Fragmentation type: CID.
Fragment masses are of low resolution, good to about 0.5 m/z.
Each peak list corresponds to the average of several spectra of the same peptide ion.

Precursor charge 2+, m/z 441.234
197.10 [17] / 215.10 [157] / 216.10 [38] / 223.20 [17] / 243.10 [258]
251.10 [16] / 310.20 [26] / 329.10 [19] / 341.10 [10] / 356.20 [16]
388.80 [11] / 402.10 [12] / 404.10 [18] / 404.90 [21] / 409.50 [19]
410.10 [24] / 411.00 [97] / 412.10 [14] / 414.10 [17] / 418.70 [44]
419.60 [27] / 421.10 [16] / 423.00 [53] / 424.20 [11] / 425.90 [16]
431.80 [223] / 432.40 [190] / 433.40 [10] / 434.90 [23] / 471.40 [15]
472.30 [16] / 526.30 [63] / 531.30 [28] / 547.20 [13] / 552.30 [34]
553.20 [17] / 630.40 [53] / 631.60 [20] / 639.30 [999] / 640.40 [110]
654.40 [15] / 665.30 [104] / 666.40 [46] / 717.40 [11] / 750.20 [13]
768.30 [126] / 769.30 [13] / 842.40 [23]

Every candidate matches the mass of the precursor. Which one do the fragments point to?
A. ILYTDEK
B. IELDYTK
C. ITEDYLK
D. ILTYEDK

Answer B: IELDYTK.

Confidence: 0.95
Fragment matches: a2 215.10; b2 243.10; y3 411.00; y3 M+1 412.10; precursor-H2O^2 432.40; y4 526.30; y5 639.30; y5 M+1 640.40; y6 768.30; y6 M+1 769.30